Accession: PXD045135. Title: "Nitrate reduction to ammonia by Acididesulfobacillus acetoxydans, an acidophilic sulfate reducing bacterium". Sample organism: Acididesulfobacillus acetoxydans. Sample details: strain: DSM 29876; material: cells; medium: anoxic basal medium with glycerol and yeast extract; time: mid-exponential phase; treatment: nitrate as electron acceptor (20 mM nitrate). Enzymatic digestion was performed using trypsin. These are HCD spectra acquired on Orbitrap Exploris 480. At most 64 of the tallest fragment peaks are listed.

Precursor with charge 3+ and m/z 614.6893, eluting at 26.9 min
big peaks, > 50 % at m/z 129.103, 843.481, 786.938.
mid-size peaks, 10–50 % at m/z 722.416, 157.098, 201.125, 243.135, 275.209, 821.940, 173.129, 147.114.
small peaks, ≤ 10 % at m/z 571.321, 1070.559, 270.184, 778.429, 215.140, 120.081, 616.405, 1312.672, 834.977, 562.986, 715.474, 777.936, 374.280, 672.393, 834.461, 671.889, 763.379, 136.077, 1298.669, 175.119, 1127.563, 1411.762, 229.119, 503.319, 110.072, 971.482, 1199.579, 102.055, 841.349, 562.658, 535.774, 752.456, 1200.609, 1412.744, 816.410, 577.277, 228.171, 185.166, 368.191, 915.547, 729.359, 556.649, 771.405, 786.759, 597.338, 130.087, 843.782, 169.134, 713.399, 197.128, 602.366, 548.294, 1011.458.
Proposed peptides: {"GVLETARAEAEVLEVKK": "99%"}
Modified residues: none
Precursor mass error: +11.0 ppm
Explained intensity: 69%
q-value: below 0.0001
Protein match: Alanine--tRNA ligase (alaS, A0A8S0WYL7)
Protein's organism: Acididesulfobacillus acetoxydans
Neutral mass: 1841.046 Da
Fragment matches:
147.114: y1
275.209: y2
374.280: y3
503.319: y4
616.405: y5
715.474: y6
915.547: y8
671.889: y12^2
722.416: y13^2
786.938: y14^2
843.481: y15^2
562.658: y15^3
157.098: b2
270.184: b3
1127.563: b11
130.087: y1-17
777.936: y14-18^2
778.429: y14-17^2
129.103: a2
201.125: internal EV-28
215.140: internal LE-28
228.171: internal VK
229.119: internal EV
243.135: internal LE
102.055: imm(E)
672.393: y12^2 13C